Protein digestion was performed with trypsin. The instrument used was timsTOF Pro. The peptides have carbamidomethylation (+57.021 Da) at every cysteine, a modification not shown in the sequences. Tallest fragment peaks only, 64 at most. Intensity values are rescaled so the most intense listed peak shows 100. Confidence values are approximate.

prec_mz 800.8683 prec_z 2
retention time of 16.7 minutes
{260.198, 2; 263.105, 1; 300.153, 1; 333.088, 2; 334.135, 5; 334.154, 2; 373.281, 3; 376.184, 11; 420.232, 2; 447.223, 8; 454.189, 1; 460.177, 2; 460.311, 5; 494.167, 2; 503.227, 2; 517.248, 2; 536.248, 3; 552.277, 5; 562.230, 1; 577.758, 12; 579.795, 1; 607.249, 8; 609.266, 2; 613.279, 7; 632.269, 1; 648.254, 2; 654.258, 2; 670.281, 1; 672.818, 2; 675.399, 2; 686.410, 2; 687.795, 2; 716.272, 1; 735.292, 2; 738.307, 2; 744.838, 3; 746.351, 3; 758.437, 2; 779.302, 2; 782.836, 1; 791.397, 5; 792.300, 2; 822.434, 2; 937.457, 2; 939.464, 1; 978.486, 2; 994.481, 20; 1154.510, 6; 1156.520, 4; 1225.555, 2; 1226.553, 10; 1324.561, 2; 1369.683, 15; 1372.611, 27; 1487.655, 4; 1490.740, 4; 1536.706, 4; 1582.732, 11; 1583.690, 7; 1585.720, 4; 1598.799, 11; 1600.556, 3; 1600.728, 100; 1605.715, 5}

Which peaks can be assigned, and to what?
260.198 -> y2; 334.135 -> internal DFA; 373.281 -> y3; 376.184 -> b3; 447.223 -> b4; 460.311 -> y4; 494.167 -> internal DFAC; 577.758 -> y10^2; 607.249 -> b5; 613.279 -> y11^2; 675.399 -> y6; 758.437 -> y7-CH4SO; 779.302 -> b7; 822.434 -> y7; 937.457 -> y8; 994.481 -> y9; 1154.510 -> y10; 1225.555 -> y11; 1372.611 -> y12; 1487.655 -> y13; 1600.728 -> prec

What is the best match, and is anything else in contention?
LDFACGDM[Oxidation]NTSIIK (0.99)

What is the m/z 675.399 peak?
The identity of the m/z 675.399 peak is y6: the last 6 residues (NTSIIK), charge 1+.